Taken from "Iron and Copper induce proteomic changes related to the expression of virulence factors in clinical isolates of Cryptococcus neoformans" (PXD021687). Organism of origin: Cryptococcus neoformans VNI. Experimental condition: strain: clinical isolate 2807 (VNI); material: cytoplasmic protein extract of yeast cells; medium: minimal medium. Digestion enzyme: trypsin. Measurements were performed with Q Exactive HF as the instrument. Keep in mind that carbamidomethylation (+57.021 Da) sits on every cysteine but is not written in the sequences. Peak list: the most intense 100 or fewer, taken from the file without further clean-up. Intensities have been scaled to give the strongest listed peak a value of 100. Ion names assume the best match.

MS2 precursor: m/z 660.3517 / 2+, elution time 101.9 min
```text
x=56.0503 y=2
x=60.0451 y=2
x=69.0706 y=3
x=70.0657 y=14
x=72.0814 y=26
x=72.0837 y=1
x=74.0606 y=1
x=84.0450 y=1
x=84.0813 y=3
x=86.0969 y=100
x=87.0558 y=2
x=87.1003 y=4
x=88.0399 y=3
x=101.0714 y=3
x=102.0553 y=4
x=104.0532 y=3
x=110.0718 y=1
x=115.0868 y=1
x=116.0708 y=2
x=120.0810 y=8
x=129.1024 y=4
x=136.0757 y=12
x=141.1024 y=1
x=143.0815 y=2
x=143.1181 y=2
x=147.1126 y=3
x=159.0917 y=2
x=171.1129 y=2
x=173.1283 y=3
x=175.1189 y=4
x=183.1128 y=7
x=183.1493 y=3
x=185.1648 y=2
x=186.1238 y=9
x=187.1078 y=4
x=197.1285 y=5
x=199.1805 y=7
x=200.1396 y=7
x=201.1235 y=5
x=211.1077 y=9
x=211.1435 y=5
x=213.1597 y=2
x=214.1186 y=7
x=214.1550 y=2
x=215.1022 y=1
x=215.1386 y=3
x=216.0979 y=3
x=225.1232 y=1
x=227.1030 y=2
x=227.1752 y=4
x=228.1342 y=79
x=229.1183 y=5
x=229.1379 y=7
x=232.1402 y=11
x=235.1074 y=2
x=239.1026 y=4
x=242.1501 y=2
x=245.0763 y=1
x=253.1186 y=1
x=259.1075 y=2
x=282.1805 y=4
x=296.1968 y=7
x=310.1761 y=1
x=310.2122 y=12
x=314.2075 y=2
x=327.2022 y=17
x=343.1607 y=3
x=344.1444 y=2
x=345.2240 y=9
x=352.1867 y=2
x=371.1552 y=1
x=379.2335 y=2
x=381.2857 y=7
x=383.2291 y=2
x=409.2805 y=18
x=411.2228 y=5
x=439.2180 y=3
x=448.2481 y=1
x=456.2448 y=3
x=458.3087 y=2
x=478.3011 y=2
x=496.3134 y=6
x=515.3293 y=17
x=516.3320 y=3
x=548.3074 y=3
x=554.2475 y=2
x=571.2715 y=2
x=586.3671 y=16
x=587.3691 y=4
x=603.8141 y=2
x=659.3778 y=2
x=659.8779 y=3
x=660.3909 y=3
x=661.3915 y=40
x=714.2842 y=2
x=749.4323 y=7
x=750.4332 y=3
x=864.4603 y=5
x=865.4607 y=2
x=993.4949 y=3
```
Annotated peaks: Imm-V = 72.0814, Imm-E-H2O = 84.0450, Imm-L/I = 86.0969, Imm-N = 87.0558, Imm-L/I iso1 = 87.1003, Imm-D = 88.0399, Imm-E = 102.0553, Imm-Y = 136.0757, internal GL-CO = 143.1181, internal GL = 171.1129, y1 = 175.1189, internal NV-CO = 186.1238, internal LL-CO = 199.1805, a2 = 200.1396, internal VE-CO = 201.1235, b2-NH3 = 211.1077, internal NV = 214.1186, internal LL = 227.1752, b2 = 228.1342, internal VE = 229.1183, b2 iso1 = 229.1379, y2 = 232.1402, internal YA = 235.1074, internal AGL = 242.1501, internal ED = 245.0763, b3-NH3 = 310.1761, b3 = 327.2022, internal NVE = 343.1607, internal VED = 344.1444, y3 = 345.2240, b4-NH3 = 439.2180, b4 = 456.2448, y4 = 458.3087, y5 = 515.3293, y5 iso1 = 516.3320, b5-NH3 = 554.2475, b5 = 571.2715, y6 = 586.3671, y6 iso1 = 587.3691, y11++ = 603.8141, y7 = 749.4323, y7 iso1 = 750.4332, y8 = 864.4603, y8 iso1 = 865.4607, y9 = 993.4949
Sequences that fit: {"INVEDYAGLLGR": "confident"}
Mods: none; Elemental formula: C58H94N16O19; Share of listed intensity explained: 65%; Backbone bonds with an ion: 11 of 11; Protein match: Electron transfer flavoprotein-ubiquinone oxidoreductase (CNAG_00462, J9VJ18); Position in protein: 542-553; Species: Cryptococcus neoformans; Order not fixed by the main ion series: none